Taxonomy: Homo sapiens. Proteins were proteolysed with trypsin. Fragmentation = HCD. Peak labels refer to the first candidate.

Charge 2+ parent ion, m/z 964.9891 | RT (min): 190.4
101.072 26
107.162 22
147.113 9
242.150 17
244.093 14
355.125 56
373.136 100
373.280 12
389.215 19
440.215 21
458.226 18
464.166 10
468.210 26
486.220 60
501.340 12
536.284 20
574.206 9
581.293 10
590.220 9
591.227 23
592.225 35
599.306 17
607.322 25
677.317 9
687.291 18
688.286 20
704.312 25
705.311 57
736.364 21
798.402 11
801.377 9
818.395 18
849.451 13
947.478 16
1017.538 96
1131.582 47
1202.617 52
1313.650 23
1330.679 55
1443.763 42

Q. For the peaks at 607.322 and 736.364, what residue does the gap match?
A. The gap comes to 129.042. The residue that fits is glutamate (E), residue mass 129.043.

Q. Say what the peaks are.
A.
* 147.113 = y1 +K
* 389.215 = y4 +GNA
* 536.284 = y5 +F
* 607.322 = y6 +A
* 736.364 = y7 +E
* 849.451 = y8 +L
* 1017.538 = y10 +PA
* 1131.582 = y11 +N
* 1202.617 = y12 +A
* 1330.679 = y13 +Q
* 1443.763 = y14 +I
* 373.136 = b3 +EDQ
* 486.220 = b4 +I
* 599.306 = b5 +I
* 798.402 = b7 +QA
* 1313.650 = y13-NH3
* 355.125 = b3-H2O
* 468.210 = b4-H2O
* 581.293 = b5-H2O
* 458.226 = a4
* 242.150 = int QI
* 244.093 = int DQ
* 101.072 = imm Q

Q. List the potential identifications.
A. EDQIIQANPALEAFGNAK
Reliability: very strong
Other possibilities: n/a

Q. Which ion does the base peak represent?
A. Assignment for m/z 373.136: b3, i.e. the first 3 residues (EDQ), charge 1+.